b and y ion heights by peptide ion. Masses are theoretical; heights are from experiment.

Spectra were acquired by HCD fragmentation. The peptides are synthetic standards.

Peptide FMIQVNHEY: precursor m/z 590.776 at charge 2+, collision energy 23
182.081; 6 y1+,
279.116; 100 b2+,
311.124; 2 y2+,
392.200; 20 b3+,
395.180; 2 y6++,
435.718; 1 b7++,
448.183; 10 y3+,
451.722; 48 y7++,
500.239; 14 b8++,
517.242; 7 y8++,
520.259; 12 b4+,
562.226; 28 y4+,
619.327; 8 b5+,
661.294; 37 y5+,
733.370; 1 b6+,
789.353; 53 y6+,
870.429; 3 b7+,
902.437; 90 y7+,
999.472; 3 b8+,
1033.477; 11 y8+

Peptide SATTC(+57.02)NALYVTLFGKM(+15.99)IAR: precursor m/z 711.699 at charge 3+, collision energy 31
159.076; 75 b2+,
175.119; 17 y1+,
246.156; 4 y2+,
260.124; 31 b3+,
359.240; 5 y3+,
419.734; 17 y7++,
476.276; 8 y8++,
506.276; 13 y4+,
526.800; 23 y9++,
576.334; 20 y10++,
657.866; 45 y11++,
691.392; 62 y6+,
714.408; 54 y12++,
749.926; 38 y13++,
806.948; 63 y14++,
838.460; 62 y7+,
886.963; 100 y15++,
937.487; 55 y16++,
951.544; 30 y8+,
979.989; 3 b18++,
988.011; 26 y17++,
1052.592; 63 y9+,
1151.661; 36 y10+,
1314.724; 30 y11+,
1427.808; 8 y12+

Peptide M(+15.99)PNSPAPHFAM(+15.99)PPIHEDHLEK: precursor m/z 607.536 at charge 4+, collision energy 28
147.113; 7 y1+,
245.095; 4 b2+,
276.155; 4 y2+,
424.690; 4 b8++,
446.170; 2 b4+,
454.217; 3 y7++,
526.298; 3 y4+,
572.944; 4 y14+++,
605.294; 16 y15+++,
607.812; 100 y10++,
614.260; 4 b6+,
628.974; 4 y16+++,
661.324; 11 y17+++,
680.301; 4 b18+++,
690.335; 9 y18+++,
716.848; 4 y12++,
728.349; 7 y19+++,
760.700; 10 y20+++,
770.368; 4 y6+,
790.382; 10 y13++,
829.384; 4 b15++,
858.912; 2 y14++,
907.427; 5 y7+,
1214.616; 2 y10+

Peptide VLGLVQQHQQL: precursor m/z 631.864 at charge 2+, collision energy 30
132.102; 4 y1+,
213.160; 70 b2+,
260.160; 5 y2+,
270.181; 100 b3+,
383.265; 34 b4+,
388.219; 5 y3+,
391.201; 4 y6++,
440.735; 7 y7++,
482.334; 7 b5+,
497.277; 3 y8++,
502.288; 2 b9++,
525.278; 36 y4+,
525.788; 5 y9++,
566.317; 3 b10++,
582.330; 10 y10++,
610.392; 2 b6+,
653.337; 16 y5+,
781.395; 34 y6+,
875.510; 3 b8+,
880.464; 57 y7+,
993.548; 9 y8+,
1003.568; 4 b9+,
1050.569; 84 y9+,
1163.653; 7 y10+

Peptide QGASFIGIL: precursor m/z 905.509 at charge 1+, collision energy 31
186.087; 53 b2+,
245.186; 16 y2+,
257.124; 100 b3+,
344.156; 69 b4+,
491.225; 91 b5+,
604.309; 53 b6+,
661.330; 69 b7+,
774.414; 50 b8+

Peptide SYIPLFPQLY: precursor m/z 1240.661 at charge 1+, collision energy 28
182.081; 2 y1+,
251.103; 7 b2+,
295.165; 2 y2+,
364.187; 8 b3+,
423.224; 4 y3+,
461.239; 9 b4+,
520.277; 100 y4+,
574.324; 7 b5+,
667.345; 19 y5+,
721.392; 13 b6+,
877.482; 24 y7+,
946.503; 2 b8+,
990.566; 3 y8+,
1059.587; 2 b9+

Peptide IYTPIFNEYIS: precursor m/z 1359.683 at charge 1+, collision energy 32
277.155; 100 b2+,
378.202; 70 b3+,
475.255; 43 b4+,
588.339; 19 b5+,
735.408; 22 b6+,
849.451; 30 b7+,
978.493; 52 b8+,
982.488; 35 y8+

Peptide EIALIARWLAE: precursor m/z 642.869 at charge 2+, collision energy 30
148.060; 29 y1+,
219.098; 47 y2+,
243.134; 27 b2+,
314.171; 52 b3+,
332.182; 3 y3+,
384.242; 4 b7++,
427.255; 26 b4+,
477.282; 5 b8++,
540.339; 5 b5+,
674.362; 15 y5+,
745.399; 100 y6+,
767.477; 12 b7+,
858.483; 97 y7+,
953.557; 19 b8+,
971.567; 50 y8+,
1042.604; 83 y9+,
1066.641; 30 b9+,
1137.678; 11 b10+

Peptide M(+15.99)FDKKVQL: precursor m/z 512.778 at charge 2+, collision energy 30
132.102; 37 y1+,
260.160; 42 y2+,
295.111; 53 b2+,
333.668; 4 b5++,
359.229; 9 y3+,
365.727; 8 y6++,
383.202; 15 b6++,
410.138; 37 b3+,
439.261; 11 y7++,
447.231; 60 b7++,
487.324; 26 y4+,
538.233; 16 b4+,
615.419; 51 y5+,
666.328; 41 b5+,
730.446; 100 y6+,
765.396; 68 b6+,
877.514; 29 y7+,
893.455; 16 b7+

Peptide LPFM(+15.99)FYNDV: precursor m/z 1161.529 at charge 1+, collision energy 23
505.248; 42 b4+,
652.316; 45 b5+,
657.288; 7 y5+,
804.323; 17 y6+,
815.380; 84 b6+,
929.423; 53 b7+,
951.392; 15 y7+,
1044.450; 100 b8+,
1048.444; 32 y8+

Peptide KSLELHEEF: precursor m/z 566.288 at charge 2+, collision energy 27
166.086; 16 y1+,
216.134; 4 b2+,
295.129; 5 y2+,
354.706; 8 b6++,
419.227; 24 b7++,
424.171; 4 y3+,
458.261; 6 b4+,
483.748; 100 b8++,
561.230; 19 y4+,
571.345; 8 b5+,
674.314; 11 y5+,
708.404; 24 b6+,
803.357; 8 y6+,
837.446; 20 b7+,
916.441; 16 y7+,
966.489; 8 b8+,
1003.473; 86 y8+